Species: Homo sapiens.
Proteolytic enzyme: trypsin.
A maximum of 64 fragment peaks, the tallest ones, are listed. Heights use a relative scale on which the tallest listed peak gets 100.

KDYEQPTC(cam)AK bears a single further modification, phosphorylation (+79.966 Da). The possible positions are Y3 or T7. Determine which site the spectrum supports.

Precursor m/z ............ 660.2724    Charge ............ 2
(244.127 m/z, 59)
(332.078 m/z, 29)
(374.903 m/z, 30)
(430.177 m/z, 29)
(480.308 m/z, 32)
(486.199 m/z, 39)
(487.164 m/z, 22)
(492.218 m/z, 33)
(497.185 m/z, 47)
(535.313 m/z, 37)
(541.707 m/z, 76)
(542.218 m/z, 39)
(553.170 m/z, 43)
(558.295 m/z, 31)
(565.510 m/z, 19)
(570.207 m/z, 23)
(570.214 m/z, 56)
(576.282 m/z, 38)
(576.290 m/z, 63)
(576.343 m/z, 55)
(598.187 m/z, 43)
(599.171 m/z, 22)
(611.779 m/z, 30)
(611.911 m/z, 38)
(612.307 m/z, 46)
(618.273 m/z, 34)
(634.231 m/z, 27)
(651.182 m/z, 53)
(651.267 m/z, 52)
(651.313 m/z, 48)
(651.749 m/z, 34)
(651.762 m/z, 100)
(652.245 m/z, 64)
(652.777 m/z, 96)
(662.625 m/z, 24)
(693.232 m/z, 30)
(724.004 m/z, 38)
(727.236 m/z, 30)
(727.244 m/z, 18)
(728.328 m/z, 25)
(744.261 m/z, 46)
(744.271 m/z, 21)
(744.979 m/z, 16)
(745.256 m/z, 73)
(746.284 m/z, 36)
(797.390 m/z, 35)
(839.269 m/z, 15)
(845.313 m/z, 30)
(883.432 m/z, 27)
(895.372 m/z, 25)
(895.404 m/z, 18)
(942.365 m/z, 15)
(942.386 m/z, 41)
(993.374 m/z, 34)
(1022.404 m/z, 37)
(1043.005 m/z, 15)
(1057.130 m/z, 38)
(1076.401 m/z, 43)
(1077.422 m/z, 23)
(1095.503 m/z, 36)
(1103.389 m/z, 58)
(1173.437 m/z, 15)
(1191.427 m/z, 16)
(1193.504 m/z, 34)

For b3 at 487.164, y5 at 576.282 and b5 at 744.261, Y3 gives a match and placement on T7 gives none. Site: Y3. Peptide: KDY(ph)EQPTC(cam)AK.

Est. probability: 99%
Ion assignments: b2 (244.127); int(PTC(cam)A) (430.177); b3 (487.164); y5 (576.282); b4-H2O (598.187); b4-NH3 (599.171); precursor-H2O++ (651.267); precursor-NH3++ (651.762); b5-NH3 (727.236); b5 (744.261); b7 (942.365); y8 (1076.401); b9 (1173.437); y9 (1191.427)